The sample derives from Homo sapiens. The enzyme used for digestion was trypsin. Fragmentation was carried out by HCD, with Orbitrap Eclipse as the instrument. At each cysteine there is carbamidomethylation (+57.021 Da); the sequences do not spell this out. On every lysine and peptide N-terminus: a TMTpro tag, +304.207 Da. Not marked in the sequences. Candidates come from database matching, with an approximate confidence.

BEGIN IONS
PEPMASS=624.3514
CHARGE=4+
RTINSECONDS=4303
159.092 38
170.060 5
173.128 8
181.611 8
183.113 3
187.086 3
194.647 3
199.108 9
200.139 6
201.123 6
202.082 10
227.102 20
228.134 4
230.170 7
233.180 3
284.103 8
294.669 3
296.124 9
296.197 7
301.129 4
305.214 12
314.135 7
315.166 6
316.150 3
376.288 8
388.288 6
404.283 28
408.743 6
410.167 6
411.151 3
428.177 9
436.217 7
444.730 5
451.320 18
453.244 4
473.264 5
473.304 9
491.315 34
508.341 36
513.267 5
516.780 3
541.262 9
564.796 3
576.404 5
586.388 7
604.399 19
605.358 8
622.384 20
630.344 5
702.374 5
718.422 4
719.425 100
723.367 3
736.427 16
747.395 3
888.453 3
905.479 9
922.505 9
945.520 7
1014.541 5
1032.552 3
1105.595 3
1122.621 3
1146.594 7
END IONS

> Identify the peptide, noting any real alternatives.
VSIDPESNIISIWNNGK [99%]

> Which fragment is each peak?
- 451.32: y1
- 508.34: y2
- 622.38: y3
- 736.43: y4
- 922.51: y5
- 1122.62: y7
- 404.28: b1
- 491.32: b2
- 604.40: b3
- 719.43: b4
- 945.52: b6
- 1032.55: b7
- 1146.59: b8
- 605.36: y3-NH3
- 905.48: y5-NH3
- 453.24: y5-NH3(2+)
- 1105.60: y7-NH3
- 473.30: b2-H2O
- 586.39: b3-H2O
- 1014.54: b7-H2O
- 376.29: a1
- 576.40: a3
- 173.13: SI-CO internal
- 183.11: SI-H2O internal
- 199.11: PE-CO internal
- 200.14: NI-CO internal
- 201.12: SI internal
- 202.08: SN internal
- 227.10: PE internal
- 228.13: NI internal
- 296.12: PES-H2O internal
- 301.13: WN internal
- 314.14: PES internal
- 315.17: SNI internal
- 316.15: SID internal
- 428.18: PESN internal
- 541.26: PESNI internal
- 159.09: imm(W)
- 305.21: intact tag

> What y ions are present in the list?
y1, y2, y3, y4, y5 and y7.

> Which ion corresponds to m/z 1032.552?
The ion at m/z 1032.552 is b7, corresponding to the first 7 residues (VSIDPES), charge 1+.